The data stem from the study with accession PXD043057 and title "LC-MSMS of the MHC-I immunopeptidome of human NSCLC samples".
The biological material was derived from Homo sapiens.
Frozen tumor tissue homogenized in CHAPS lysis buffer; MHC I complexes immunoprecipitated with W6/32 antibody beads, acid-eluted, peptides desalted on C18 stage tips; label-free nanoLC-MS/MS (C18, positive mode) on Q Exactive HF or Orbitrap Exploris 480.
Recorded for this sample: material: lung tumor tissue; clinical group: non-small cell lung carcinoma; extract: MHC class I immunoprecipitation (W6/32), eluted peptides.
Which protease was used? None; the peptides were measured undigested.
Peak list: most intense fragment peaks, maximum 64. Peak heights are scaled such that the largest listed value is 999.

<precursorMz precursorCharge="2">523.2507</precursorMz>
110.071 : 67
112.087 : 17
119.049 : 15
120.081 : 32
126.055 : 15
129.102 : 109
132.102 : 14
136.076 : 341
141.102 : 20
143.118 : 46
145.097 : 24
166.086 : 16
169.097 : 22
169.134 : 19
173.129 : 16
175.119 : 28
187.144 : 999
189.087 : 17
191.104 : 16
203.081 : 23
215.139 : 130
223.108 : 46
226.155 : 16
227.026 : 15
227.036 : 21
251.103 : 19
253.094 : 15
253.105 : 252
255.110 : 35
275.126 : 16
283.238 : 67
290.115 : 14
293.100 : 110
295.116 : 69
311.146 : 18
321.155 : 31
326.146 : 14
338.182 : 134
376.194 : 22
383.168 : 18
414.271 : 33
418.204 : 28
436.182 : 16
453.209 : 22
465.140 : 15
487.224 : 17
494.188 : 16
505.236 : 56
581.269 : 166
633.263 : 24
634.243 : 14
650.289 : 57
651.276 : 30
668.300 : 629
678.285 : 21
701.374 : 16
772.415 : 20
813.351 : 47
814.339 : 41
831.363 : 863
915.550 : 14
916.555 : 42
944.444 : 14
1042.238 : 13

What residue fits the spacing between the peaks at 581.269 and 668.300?
Observed 87.031, residue mass 87.032, matched to serine (S).

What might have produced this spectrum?
TIYSGADRY
Certainty: very high

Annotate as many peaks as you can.
187.144 is a2; 831.363 is y7; 668.300 is y6; 136.076 is immonium Y; 581.269 is y5; 338.182 is y2; 215.139 is b2; 650.289 is y6-18; 813.351 is y7-18; 223.108 is int. YS-28; 814.339 is y7-17; 321.155 is y2-17; 651.276 is y6-17; 453.209 is y3; 251.103 is int. YS; 112.087 is immonium R-17; 436.182 is y3-17; 944.444 is y8

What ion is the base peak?
The signal at m/z 187.144 is annotated a2: the first 2 residues (TI), charge 1+, minus CO.